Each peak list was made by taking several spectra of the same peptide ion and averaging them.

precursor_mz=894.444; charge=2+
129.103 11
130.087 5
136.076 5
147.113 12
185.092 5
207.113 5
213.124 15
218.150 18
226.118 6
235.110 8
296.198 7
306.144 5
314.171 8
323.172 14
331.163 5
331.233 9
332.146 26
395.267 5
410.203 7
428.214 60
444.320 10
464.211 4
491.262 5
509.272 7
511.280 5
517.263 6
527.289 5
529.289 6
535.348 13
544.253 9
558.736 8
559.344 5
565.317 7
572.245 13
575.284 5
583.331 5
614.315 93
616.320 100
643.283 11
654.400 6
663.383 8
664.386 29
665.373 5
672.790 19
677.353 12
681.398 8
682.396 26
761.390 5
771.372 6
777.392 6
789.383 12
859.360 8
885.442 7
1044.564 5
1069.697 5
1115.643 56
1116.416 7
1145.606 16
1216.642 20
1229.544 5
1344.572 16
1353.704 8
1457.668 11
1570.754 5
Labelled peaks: 1216.642 = y11; 672.790 = b12^2; 218.150 = y2; 1344.572 = b12; 1145.606 = y10; 572.245 = b5; 147.113 = y1; 677.353 = y12^2; 643.283 = b6; 129.103 = y1-H2O; 1457.668 = b13; 444.320 = y4; 544.253 = a5; 331.233 = y3; 1353.704 = y12; 235.110 = b2; 859.360 = b8; 558.736 = b10^2; 885.442 = prec-H2O^2; 777.392 = y14^2; 1570.754 = b14; 1229.544 = b11; 136.076 = imm Y; 207.113 = a2; 1044.564 = y9; 130.087 = y1-NH3; 559.344 = y5; 306.144 = b3
Assignment: YAAEHATN(deam)EQIDLLAK
Match confidence: 55%
Close rivals: YAAEHATDEQIDLLAK [25%]; YAAEHATNEQ(deam)IDLLAK [20%]

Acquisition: The sample was sourced from Escherichia coli. Fragmentation mode: HCD.